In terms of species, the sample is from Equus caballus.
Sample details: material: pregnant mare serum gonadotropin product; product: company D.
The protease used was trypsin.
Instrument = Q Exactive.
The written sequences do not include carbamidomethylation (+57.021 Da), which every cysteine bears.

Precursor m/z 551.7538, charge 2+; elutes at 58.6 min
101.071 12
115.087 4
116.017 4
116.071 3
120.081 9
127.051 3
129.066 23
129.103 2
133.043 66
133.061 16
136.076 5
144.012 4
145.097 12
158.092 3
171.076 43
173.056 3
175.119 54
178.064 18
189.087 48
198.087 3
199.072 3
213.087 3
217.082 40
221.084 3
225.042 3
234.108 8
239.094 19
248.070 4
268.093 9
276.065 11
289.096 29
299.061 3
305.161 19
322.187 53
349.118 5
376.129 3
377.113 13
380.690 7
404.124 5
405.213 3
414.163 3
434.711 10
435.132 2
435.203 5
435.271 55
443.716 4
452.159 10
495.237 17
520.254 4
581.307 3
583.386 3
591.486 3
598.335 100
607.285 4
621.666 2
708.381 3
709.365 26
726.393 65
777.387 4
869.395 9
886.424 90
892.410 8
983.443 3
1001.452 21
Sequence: TDCQYIFR
Probability correct: 99%
Monoisotopic mass: 1101.4913 Da; Intensity explained: 75%; Cleavages seen: 7 of 7; Protein's organism: Equus caballus; Measured neutral mass: 1101.493 Da; Stretches of unproven order: none
Identified fragments:
m/z 101.071: immonium Q
m/z 120.081: immonium F
m/z 133.043: immonium C(cam)
m/z 136.076: immonium Y
m/z 158.092: y1-17
m/z 175.119: y1
m/z 189.087: a2
m/z 199.072: b2-18
m/z 217.082: b2
m/z 248.070: internal-DC-28
m/z 276.065: internal-DC
m/z 289.096: internal-CQ
m/z 305.161: y2-17
m/z 322.187: y2
m/z 349.118: a3
m/z 377.113: b3
m/z 404.124: internal-DCQ
m/z 405.213: internal-QYI
m/z 435.203: y6-17(2+)
m/z 435.271: y3
m/z 443.716: y6(2+)
m/z 452.159: internal-CQY
m/z 581.307: y4-17
m/z 598.335: y4
m/z 709.365: y5-17
m/z 726.393: y5
m/z 869.395: y6-17
m/z 886.424: y6
m/z 983.443: y7-18
m/z 1001.452: y7